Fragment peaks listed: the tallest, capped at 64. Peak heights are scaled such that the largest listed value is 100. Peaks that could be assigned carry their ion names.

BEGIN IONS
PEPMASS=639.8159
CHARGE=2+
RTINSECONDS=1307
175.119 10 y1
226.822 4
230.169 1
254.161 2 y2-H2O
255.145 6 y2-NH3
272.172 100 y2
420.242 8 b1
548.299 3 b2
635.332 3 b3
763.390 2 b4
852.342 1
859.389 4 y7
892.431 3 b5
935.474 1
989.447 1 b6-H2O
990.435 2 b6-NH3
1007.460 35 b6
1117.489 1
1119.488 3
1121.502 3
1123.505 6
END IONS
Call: (+304.21)-DQSQEDPR [99%]
Cleavages seen: 7 of 7
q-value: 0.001
Residues the ladder does not order: none

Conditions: Proteolysis: trypsin. MS used: Orbitrap Fusion Lumos.